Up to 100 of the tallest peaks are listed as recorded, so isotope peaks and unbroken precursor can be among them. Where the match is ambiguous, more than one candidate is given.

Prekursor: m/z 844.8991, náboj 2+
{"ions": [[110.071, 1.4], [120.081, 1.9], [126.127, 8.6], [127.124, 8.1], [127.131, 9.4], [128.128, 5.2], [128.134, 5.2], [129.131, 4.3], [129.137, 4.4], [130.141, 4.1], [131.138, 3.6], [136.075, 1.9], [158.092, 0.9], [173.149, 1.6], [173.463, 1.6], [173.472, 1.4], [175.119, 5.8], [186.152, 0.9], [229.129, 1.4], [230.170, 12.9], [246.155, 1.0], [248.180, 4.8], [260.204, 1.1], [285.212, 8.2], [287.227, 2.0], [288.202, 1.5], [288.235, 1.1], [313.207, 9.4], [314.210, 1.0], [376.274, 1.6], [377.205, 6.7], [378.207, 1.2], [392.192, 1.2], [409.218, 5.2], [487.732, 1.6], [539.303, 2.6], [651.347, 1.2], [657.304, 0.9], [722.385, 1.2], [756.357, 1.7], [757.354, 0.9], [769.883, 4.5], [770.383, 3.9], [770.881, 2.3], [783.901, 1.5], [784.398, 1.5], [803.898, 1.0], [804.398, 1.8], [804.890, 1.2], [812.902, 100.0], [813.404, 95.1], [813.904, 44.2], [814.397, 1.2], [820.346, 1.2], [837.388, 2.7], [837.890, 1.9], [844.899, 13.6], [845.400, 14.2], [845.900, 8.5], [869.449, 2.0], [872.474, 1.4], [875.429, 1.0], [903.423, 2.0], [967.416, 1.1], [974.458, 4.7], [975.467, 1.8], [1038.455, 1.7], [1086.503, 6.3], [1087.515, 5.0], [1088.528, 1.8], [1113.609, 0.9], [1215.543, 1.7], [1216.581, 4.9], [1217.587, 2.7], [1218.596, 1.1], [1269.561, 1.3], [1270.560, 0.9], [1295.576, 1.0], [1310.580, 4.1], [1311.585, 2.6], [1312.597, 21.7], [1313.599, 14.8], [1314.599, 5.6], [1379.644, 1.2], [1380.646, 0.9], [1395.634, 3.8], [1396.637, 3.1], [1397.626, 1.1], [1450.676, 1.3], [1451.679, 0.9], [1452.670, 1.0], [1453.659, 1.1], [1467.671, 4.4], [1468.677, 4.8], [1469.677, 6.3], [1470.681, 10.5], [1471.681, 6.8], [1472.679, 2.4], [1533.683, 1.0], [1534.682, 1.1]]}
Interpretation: (tmt)-M(ox)PEGC(cam)FALEYAR
Confidence in the match: 99%
Modified residues: a TMT 6/10/11-plex tag on the N-terminus, oxidation on M1 and carbamidomethylation on C5
Calculated mass: 1687.7901 Da
Error: -3.8 ppm
Cleavages seen: 9 of 11
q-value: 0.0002
From protein: C-8 sterol isomerase (CTHT_0062240, G0SE32)
Location: 187-198
Stretches of unproven order: G4-C5, L8-E9
Peak labels: 175.119: y1; 246.155: y2; 409.218: y3; 651.347: y5; 722.385: y6; 869.449: y7; 1086.503: y9; 1215.543: y10; 1312.597: y11; 377.205: b1; 820.346: b5; 967.416: b6; 1038.455: b7; 158.092: y1-NH3; 229.129: y2-NH3; 392.192: y3-NH3; 1295.576: y11-NH3; 539.303: b3-CH4SO; 756.357: b5-CH4SO; 903.423: b6-CH4SO; 974.458: b7-CH4SO; 1216.581: b9-CH4SO; 1379.644: b10-CH4SO; 1450.676: b11-CH4SO; 812.902: p-CH4SO(2+); 844.899: p(2+); 120.081: immonium F; 136.075: immonium Y; 230.170: intact tag; 126.127: reporter ion; 127.124: reporter ion; 127.131: reporter ion; 128.128: reporter ion; 128.134: reporter ion; 129.131: reporter ion; 129.137: reporter ion; 130.141: reporter ion; 131.138: reporter ion; 378.207: b1 isotope; 757.354: b5-CH4SO isotope; 813.404: p-CH4SO(2+) isotope; 813.904: p-CH4SO(2+) 2nd isotope; 845.400: p(2+) isotope; 845.900: p(2+) 2nd isotope; 975.467: b7-CH4SO isotope; 1087.515: y9 isotope; 1088.528: y9 2nd isotope; 1217.587: b9-CH4SO isotope; 1218.596: b9-CH4SO 2nd isotope; 1313.599: y11 isotope; 1314.599: y11 2nd isotope; 1380.646: b10-CH4SO isotope; 1451.679: b11-CH4SO isotope

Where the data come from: The material is from Thermochaetoides thermophila. The sample: strain: CGMCC 3.17990; material: mycelium; medium: CCM medium; time: 3 days growth; temperature: 30, 50 and 55 °C mixed in one TMT set; fraction: 15. The digestion used trypsin. Data were collected with HCD fragmentation on Q Exactive Plus.